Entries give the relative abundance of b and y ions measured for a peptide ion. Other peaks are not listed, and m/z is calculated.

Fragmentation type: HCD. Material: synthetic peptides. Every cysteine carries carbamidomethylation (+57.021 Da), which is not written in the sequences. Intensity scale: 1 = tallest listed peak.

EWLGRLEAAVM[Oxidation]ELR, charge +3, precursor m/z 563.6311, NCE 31
175.119,0.08 [y1]
282.644,0.02 [y4^2]
288.203,0.19 [y2]
316.129,0.08 [b2]
332.178,0.11 [y5^2]
367.697,0.03 [y6^2]
403.215,0.01 [y7^2]
417.246,0.17 [y3]
564.281,0.62 [y4]
602.329,0.03 [y10^2]
630.840,0.99 [y11^2]
663.349,0.31 [y5]
687.382,1.00 [y12^2]
734.387,0.15 [y6]
780.422,0.08 [y13^2]
805.424,0.16 [y7]
884.462,0.02 [b7]
934.466,0.04 [y8]
955.500,0.03 [b8]
1026.537,0.04 [b9]
1047.550,0.02 [y9]

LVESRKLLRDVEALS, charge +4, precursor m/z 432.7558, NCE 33
106.050,0.45 [y1]
213.160,0.08 [b2]
219.134,0.02 [y2]
342.202,0.01 [b3]
404.247,0.02 [b10^3]
413.761,0.01 [b7^2]
437.270,0.01 [b11^3]
480.284,0.06 [b12^3]
503.963,0.03 [b13^3]
548.353,0.02 [b9^2]
585.336,0.06 [b5]
605.867,0.16 [b10^2]
655.401,0.06 [b11^2]
713.430,0.01 [b6]
719.922,1.00 [b12^2]
755.441,0.47 [b13^2]

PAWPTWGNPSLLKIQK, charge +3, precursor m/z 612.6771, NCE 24
147.113,0.11 [y1]
169.097,0.20 [b2]
275.171,0.07 [y2]
355.176,0.30 [b3]
388.255,0.09 [y3]
452.229,0.02 [b4]
516.350,0.02 [y4]
520.827,0.02 [y9^2]
549.338,0.04 [y10^2]
553.277,0.05 [b5]
629.434,0.05 [y5]
642.377,0.03 [y11^2]
692.901,0.04 [y12^2]
724.888,0.01 [b13^2]
739.356,0.03 [b6]
741.427,1.00 [y13^2]
781.430,0.19 [b14^2]
796.378,0.05 [b7]
834.467,0.30 [y14^2]
845.459,0.02 [b15^2]
869.986,0.06 [y15^2]
1097.668,0.01 [y10]

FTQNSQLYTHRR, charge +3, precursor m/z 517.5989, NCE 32
175.119,0.22 [y1]
249.123,0.11 [b2]
366.699,0.06 [y5^2]
423.241,0.04 [y6^2]
487.270,0.05 [y7^2]
530.786,0.26 [y8^2]
587.807,0.72 [y9^2]
651.837,1.00 [y10^2]
688.839,0.02 [b11^2]
702.361,0.83 [y11^2]

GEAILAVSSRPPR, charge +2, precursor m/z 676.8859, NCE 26
175.119,0.07 [y1]
258.108,0.28 [b3]
369.224,0.60 [y3]
371.193,0.25 [b4]
484.277,0.06 [b5]
491.793,0.12 [y9^2]
548.335,0.05 [y10^2]
555.314,0.13 [b6]
583.854,1.00 [y11^2]
654.382,0.07 [b7]
699.390,0.13 [y6]
798.458,0.16 [y7]
869.495,0.26 [y8]
982.579,0.06 [y9]
984.547,0.51 [b10]

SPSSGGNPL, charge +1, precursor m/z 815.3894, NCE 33
132.102,0.01 [y1]
185.092,0.20 [b2]
229.155,1.00 [y2]
272.124,0.12 [b3]
343.198,0.10 [y3]
359.156,0.07 [b4]
400.219,0.01 [y4]
416.178,0.07 [b5]
457.241,0.01 [y5]
473.199,0.16 [b6]
544.273,0.04 [y6]
587.242,0.58 [b7]
684.295,0.05 [b8]
728.357,0.06 [y8]

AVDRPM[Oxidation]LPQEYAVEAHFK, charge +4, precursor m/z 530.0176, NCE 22
147.113,0.01 [y1]
171.113,0.15 [b2]
221.624,0.01 [b4^2]
251.642,0.01 [y4^2]
270.150,0.01 [b5^2]
286.140,0.01 [b3]
294.181,0.01 [y2]
316.164,0.01 [y5^2]
343.668,0.03 [b6^2]
365.698,0.02 [y6^2]
400.210,0.05 [b7^2]
401.216,0.03 [y7^2]
431.240,0.01 [y3]
440.219,0.07 [y11^3]
442.241,0.01 [b4]
448.737,0.01 [b8^2]
477.914,0.01 [y12^3]
482.748,0.03 [y8^2]
502.277,0.02 [y4]
512.766,0.03 [b9^2]
547.269,0.02 [y9^2]
559.276,0.01 [y14^3]
577.287,0.07 [b10^2]
608.630,0.01 [b16^3]
611.299,0.03 [y10^2]
611.310,0.03 [y15^3]
631.320,0.06 [y5]
649.652,1.00 [y16^3]
658.819,0.04 [b11^2]
659.825,0.20 [y11^2]
682.675,0.11 [y17^3]
686.329,0.03 [b6]
694.337,0.03 [b12^2]
716.367,0.01 [y12^2]
730.388,0.05 [y6]
743.872,0.01 [b13^2]
799.413,0.03 [b7]
801.425,0.04 [y7]
838.411,0.01 [y14^2]
843.911,0.01 [b15^2]
964.489,0.01 [y8]
1093.531,0.01 [y9]
1221.590,0.01 [y10]

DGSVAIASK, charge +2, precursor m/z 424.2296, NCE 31
147.113,0.19 [y1]
173.056,0.25 [b2]
234.145,0.37 [y2]
260.088,0.22 [b3]
294.689,0.02 [y6^2]
305.182,0.53 [y3]
359.156,0.02 [b4]
418.266,0.31 [y4]
430.193,0.02 [b5]
489.303,1.00 [y5]
588.372,0.31 [y6]
675.404,0.17 [y7]
732.425,0.03 [y8]

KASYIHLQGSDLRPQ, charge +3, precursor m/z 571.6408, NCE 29
147.076,0.02 [y1]
200.139,0.05 [b2]
244.129,0.19 [y2]
287.171,0.01 [b3]
350.692,0.38 [b6^2]
400.230,0.06 [y3]
407.235,0.13 [b7^2]
450.235,0.02 [b4]
450.730,0.05 [y8^2]
471.264,0.20 [b8^2]
499.775,0.05 [b9^2]
507.272,0.07 [y9^2]
513.314,0.58 [y4]
543.291,0.02 [b10^2]
563.319,0.16 [b5]
575.802,0.36 [y10^2]
600.804,0.18 [b11^2]
628.341,0.08 [y5]
632.344,0.10 [y11^2]
657.346,0.02 [b12^2]
700.378,0.29 [b6]
713.875,0.06 [y12^2]
715.373,0.11 [y6]
735.397,0.03 [b13^2]
757.392,0.64 [y13^2]
772.395,0.74 [y7]
792.910,1.00 [y14^2]
813.462,0.14 [b7]
900.453,0.49 [y8]
1013.537,0.24 [y9]
1150.596,0.09 [y10]
1263.680,0.01 [y11]

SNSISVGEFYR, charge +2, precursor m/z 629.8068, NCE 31
175.119,0.08 [y1]
202.082,0.29 [b2]
289.114,0.23 [b3]
338.182,0.04 [y2]
402.198,0.01 [b4]
429.211,0.01 [y7^2]
485.251,0.09 [y3]
489.230,0.01 [b5]
614.293,0.05 [y4]
671.315,0.48 [y5]
770.383,0.23 [y6]
857.415,1.00 [y7]
970.499,0.19 [y8]
1057.531,0.24 [y9]

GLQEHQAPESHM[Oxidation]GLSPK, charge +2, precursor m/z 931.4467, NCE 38
147.113,0.20 [y1]
171.113,0.29 [b2]
244.166,1.00 [y2]
299.171,0.18 [b3]
331.198,0.61 [y3]
428.214,0.17 [b4]
501.303,0.17 [y5]
565.273,0.79 [b5]
607.781,0.11 [b11^2]
648.339,0.11 [y6]
649.314,0.11 [y12^2]
693.331,0.84 [b6]
764.369,0.92 [b7]
990.464,0.10 [b9]
1098.525,0.17 [y10]

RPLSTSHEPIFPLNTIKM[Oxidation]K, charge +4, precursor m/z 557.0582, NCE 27
147.113,0.07 [y1]
294.148,0.05 [y2]
375.713,0.09 [y6^2]
390.212,0.40 [b7^2]
422.243,0.08 [y3]
439.925,0.12 [y11^3]
454.733,1.00 [b8^2]
480.781,0.16 [y8^2]
503.259,0.14 [b9^2]
528.625,0.04 [y13^3]
535.327,0.05 [y4]
554.315,0.28 [y9^2]
555.325,0.04 [b5]
559.801,0.54 [b10^2]
564.302,0.05 [b15^3]
610.857,0.05 [y10^2]
633.336,0.94 [b11^2]
636.375,0.09 [y5]
642.357,0.22 [b6]
659.384,0.95 [y11^2]
723.905,0.08 [y12^2]
738.404,0.15 [b13^2]
750.418,0.30 [y6]
779.416,0.10 [b7]
792.434,0.04 [y13^2]
863.502,0.06 [y7]
908.458,0.14 [b8]
960.555,0.19 [y8]
1107.623,0.06 [y9]

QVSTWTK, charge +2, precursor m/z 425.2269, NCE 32
147.113,0.70 [y1]
228.134,0.05 [b2]
248.160,0.95 [y2]
268.147,0.04 [y4^2]
434.240,0.64 [y3]
535.287,0.24 [y4]
622.320,1.00 [y5]
721.388,0.13 [y6]